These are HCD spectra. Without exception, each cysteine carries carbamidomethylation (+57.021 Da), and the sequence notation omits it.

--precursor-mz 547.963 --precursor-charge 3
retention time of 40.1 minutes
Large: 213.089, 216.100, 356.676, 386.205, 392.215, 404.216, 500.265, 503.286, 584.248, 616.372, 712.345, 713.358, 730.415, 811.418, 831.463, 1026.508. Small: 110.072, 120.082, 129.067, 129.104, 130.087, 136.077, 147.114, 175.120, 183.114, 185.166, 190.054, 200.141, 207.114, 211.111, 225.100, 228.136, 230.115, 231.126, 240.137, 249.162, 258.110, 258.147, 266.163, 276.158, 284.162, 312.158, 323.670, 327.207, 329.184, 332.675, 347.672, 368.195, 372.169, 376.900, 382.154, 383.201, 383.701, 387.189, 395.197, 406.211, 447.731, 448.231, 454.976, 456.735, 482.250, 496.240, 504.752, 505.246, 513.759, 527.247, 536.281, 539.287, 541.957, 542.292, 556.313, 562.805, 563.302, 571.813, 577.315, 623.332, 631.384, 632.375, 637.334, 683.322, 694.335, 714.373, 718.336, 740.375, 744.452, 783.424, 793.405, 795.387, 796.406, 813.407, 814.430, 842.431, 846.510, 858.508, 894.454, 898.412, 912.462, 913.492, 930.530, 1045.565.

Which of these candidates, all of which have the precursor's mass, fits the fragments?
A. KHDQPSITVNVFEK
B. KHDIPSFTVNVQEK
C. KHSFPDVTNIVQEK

The peptide is KHSFPDVTNIVQEK (C).

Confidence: 99%
What each peak is:
imm H: 110.072
imm F: 120.082
y1-H2O: 129.104
y1-NH3: 130.087
y1: 147.114
int. NI-CO: 200.141
int. PD: 213.089
int. TN: 216.100
int. HS: 225.100
int. NI: 228.136
int. QE-CO: 230.115
int. QE: 258.110
y2-H2O: 258.147
b2: 266.163
y2: 276.158
int. PDV: 312.158
int. NIV: 327.207
int. TNI: 329.184
b6-H2O++: 347.672
b6++: 356.676
int. HSF: 372.169
y3-H2O: 386.205
y3-NH3: 387.189
y3: 404.216
b7++: 406.211
b8-H2O++: 447.731
b8-H2O++ iso1: 448.231
b8++: 456.735
b4-H2O: 482.250
b4: 500.265
y4: 503.286
b9-H2O++: 504.752
b9-NH3++: 505.246
b9++: 513.759
int. PDVTN: 527.247
p-H2O+++: 541.957
p-NH3+++: 542.292
y10-H2O++: 562.805
y10-NH3++: 563.302
y10++: 571.813
y5: 616.372
b6-H2O: 694.335
b6: 712.345
y6: 730.415
a7: 783.424
b7-H2O: 793.405
b7: 811.418
y7-NH3: 814.430
y7: 831.463
b8-H2O: 894.454
b8: 912.462
y8: 930.530
b9: 1026.508
y9: 1045.565